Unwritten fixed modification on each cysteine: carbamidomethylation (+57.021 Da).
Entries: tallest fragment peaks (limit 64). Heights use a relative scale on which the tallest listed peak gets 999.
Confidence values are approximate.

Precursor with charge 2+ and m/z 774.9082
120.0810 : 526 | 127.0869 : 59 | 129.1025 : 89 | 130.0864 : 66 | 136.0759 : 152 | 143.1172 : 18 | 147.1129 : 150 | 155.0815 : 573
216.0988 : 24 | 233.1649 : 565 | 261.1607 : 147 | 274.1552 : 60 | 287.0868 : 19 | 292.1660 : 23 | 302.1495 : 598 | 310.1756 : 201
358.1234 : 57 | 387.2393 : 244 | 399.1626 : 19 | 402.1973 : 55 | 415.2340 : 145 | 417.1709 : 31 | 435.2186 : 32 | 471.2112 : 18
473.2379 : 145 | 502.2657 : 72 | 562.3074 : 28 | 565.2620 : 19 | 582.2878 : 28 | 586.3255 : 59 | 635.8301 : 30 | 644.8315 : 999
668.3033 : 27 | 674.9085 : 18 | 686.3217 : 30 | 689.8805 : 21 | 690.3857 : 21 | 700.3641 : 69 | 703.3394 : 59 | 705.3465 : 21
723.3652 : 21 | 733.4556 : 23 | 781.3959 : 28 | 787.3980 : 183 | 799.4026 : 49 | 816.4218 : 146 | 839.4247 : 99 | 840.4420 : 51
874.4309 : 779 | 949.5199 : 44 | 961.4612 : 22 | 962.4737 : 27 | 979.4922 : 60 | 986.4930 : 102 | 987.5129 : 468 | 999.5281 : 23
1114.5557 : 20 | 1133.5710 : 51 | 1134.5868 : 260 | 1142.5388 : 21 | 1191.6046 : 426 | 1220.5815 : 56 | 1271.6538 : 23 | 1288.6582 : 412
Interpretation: FLPGFLSSNLYYK
Assignment confidence: almost certain
Formula: C77H109N15O19
Theoretical neutral mass: 1547.8024 Da
Precursor error: -0.4 ppm
Matched intensity: 84%
Protein match: A-kinase anchor protein 10, mitochondrial (AKAP10, O43572)
Protein positions: 491-503
What each peak is:
imm F: 120.0810
int. PG-CO: 127.0869
y1-H2O: 129.1025
y1-NH3: 130.0864
imm Y: 136.0759
y1: 147.1129
int. PG: 155.0815
a2: 233.1649
b2: 261.1607
y2-H2O: 292.1660
int. PGF: 302.1495
y2: 310.1756
a4: 387.2393
int. LSSN: 402.1973
b4: 415.2340
y3: 473.2379
int. PGFLS: 502.2657
b5: 562.3074
y4: 586.3255
y11-H2O^2: 635.8301
y11^2: 644.8315
y5: 700.3641
y6: 787.3980
y7: 874.4309
y8: 987.5129
y9: 1134.5868
y10: 1191.6046
y11: 1288.6582

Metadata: Sample species: Homo sapiens. Sample conditions: run type: fraction series; strain: MHCC97H; material: cells; health: hepatocellular carcinoma; method: Q Exactive, data-dependent LC-MS/MS; fraction: fraction 23. Frag. method: HCD.